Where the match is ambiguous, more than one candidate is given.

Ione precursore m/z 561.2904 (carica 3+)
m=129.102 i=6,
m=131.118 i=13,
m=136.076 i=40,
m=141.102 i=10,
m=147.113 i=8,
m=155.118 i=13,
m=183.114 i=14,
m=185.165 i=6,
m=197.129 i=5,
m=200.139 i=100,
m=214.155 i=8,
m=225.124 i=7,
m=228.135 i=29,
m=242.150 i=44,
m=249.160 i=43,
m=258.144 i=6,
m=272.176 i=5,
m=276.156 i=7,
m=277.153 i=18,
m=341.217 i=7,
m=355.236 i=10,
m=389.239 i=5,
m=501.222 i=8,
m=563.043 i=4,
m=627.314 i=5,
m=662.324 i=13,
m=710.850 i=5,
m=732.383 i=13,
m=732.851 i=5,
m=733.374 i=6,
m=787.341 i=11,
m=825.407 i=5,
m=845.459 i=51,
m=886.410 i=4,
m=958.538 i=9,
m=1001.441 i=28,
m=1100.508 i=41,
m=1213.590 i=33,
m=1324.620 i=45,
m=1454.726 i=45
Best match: NILQIVDVC(+57.02)HDVEK
Conf.: very high, 99%
Molecular formula: C72H120N20O24S | Monoisotopic mass: 1680.8505 Da | Share of listed intensity explained: 62% | Source protein: Probable ATP-dependent RNA helicase DDX5 (DDX5, P17844) | Protein positions: 312-325 | Organism: Homo sapiens | Peptide ends: one end was not made by the enzyme | Stretches of unproven order: N1-I2, H10-V12
Matched peaks:
m=129.102 i=6 y1-H2O,
m=131.118 i=13 ?,
m=136.076 i=40 ?,
m=141.102 i=10 ?,
m=147.113 i=8 y1,
m=155.118 i=13 ?,
m=183.114 i=14 ?,
m=185.165 i=6 ?,
m=197.129 i=5 ?,
m=200.139 i=100 a2,
m=214.155 i=8 internal LQ-CO,
m=225.124 i=7 ?,
m=228.135 i=29 b2,
m=242.150 i=44 internal LQ,
m=249.160 i=43 ?,
m=258.144 i=6 y2-H2O,
m=272.176 i=5 ?,
m=276.156 i=7 y2,
m=277.153 i=18 ?,
m=341.217 i=7 b3,
m=355.236 i=10 internal ILQ,
m=389.239 i=5 ?,
m=501.222 i=8 y8++,
m=563.043 i=4 ?,
m=627.314 i=5 y5,
m=662.324 i=13 y11-H2O++,
m=710.850 i=5 ?,
m=732.383 i=13 ?,
m=732.851 i=5 ?,
m=733.374 i=6 ?,
m=787.341 i=11 y6,
m=825.407 i=5 ?,
m=845.459 i=51 ?,
m=886.410 i=4 y7,
m=958.538 i=9 ?,
m=1001.441 i=28 y8,
m=1100.508 i=41 y9,
m=1213.590 i=33 y10,
m=1324.620 i=45 y11-NH3,
m=1454.726 i=45 y12

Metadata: The sample originates from Homo sapiens. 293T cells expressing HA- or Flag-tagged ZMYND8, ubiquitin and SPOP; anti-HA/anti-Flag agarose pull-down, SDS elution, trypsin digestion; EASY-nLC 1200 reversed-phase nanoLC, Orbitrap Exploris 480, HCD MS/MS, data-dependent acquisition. Recorded for this sample: strain: HEK293T; material: cell lysate immunoprecipitate; genotype: overexpression of tagged ZMYND8, ubiquitin and SPOP. The peptides come from proteins digested with trypsin. Fragment m/z values are singly charged equivalents where a charge could be assigned, and as recorded otherwise.